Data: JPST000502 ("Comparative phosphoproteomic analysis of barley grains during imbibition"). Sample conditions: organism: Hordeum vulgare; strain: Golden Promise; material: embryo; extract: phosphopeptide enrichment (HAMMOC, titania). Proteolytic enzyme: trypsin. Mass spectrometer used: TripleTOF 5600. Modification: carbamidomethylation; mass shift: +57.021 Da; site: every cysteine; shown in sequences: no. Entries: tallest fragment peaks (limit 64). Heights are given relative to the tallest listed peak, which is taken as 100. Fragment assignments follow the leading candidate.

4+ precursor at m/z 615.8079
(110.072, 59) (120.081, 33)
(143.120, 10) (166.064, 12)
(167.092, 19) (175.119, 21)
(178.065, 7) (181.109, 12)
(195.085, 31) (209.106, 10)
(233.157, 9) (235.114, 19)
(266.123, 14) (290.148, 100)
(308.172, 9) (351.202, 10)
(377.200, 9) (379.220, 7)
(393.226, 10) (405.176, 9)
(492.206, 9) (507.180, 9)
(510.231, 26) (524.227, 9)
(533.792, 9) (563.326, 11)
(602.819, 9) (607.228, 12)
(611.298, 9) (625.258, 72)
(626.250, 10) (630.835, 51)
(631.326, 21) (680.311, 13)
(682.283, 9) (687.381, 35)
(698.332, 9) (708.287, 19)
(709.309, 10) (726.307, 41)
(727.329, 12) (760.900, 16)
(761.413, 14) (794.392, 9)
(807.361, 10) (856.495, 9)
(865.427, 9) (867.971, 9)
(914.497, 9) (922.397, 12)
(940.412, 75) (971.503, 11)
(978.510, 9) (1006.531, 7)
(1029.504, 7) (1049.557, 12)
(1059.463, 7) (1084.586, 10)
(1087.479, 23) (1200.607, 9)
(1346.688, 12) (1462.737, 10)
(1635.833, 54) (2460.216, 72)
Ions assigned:
175.119 y1 +R
290.148 y2 +D
405.176 y3 +D
698.332 y5 +HR
533.792 y9(2+)
630.835 y11(2+) +GH
687.381 y12(2+) +I
760.900 y13(2+) +F
1635.833 y14 +D
867.971 y15(2+) +V
195.085 b2 +HG
308.172 b3 +L
510.231 b5 +SD
625.258 b6 +D
726.307 b7 +T
940.412 b9 +VD
1087.479 b10 +F
680.311 y5-H2O
794.392 y6-NH3
865.427 y7-NH3
978.510 y8-NH3
1049.557 y9-NH3
377.200 b4-H2O
708.287 b7-H2O
807.361 b8-H2O
922.397 b9-H2O
167.092 a2
611.298 precursor-H2O(4+)
2460.216 precursor
181.109 int HA-CO
209.106 int HA
266.123 int GHA
393.226 int HALA
110.072 immonium H
120.081 immonium F
Putative IDs: {"HGLSDDTVDFIGHALALHRDDR": "99%"}
Mods: none
Elemental formula: C105H162N34O35
Precursor error: +3.4 ppm
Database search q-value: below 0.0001
Order taken from the database: H1-G2, S4-D5, G12-H13, A14-L17, H18-R19